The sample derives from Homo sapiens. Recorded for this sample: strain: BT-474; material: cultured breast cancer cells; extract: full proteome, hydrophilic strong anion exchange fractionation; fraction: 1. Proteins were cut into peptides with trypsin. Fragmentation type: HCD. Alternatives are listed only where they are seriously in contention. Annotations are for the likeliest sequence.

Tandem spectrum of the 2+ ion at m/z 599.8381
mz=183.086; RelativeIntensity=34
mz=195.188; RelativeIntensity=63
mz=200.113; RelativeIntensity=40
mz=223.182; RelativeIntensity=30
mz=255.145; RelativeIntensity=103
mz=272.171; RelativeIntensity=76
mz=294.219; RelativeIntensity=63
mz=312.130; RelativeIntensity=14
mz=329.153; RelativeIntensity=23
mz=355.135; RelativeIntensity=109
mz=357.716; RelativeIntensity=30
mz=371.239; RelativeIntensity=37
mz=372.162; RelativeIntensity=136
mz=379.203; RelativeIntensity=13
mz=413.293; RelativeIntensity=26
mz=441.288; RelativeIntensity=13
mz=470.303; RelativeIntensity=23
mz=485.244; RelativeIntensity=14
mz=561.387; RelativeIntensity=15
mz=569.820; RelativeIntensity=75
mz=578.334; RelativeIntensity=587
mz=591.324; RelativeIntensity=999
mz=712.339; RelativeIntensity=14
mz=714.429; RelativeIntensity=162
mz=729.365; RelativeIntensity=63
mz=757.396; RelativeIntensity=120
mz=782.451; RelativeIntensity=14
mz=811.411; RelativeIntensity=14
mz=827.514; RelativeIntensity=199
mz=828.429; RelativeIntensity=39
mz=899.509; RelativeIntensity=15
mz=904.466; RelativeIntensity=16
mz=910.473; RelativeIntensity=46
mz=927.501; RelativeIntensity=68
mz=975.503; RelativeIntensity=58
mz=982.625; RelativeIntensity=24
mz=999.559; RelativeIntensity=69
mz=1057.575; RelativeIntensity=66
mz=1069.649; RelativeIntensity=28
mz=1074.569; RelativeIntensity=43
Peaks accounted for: 200.113: b1, 255.145: y2-NH3, 272.171: y2, 355.135: b3-NH3, 357.716: y6²⁺, 371.239: y3, 372.162: b3, 470.303: y4, 485.244: b4, 591.324: precursor-NH3²⁺, 712.339: b6-NH3, 714.429: y6, 729.365: b6, 811.411: b7-NH3, 827.514: y7, 828.429: b7, 899.509: a8, 910.473: b8-NH3, 927.501: b8, 999.559: y9
Suggested sequence: [+43.0058]-RGDLPFVVPR (99%)
Chemical formula: C54H87N17O14; Calculated mass: 1197.6618 Da; Share of listed intensity explained: 63%; Measured neutral mass: 1197.662 Da; Residues whose order the peaks leave open: G2-D3, P5-F6, P9-R10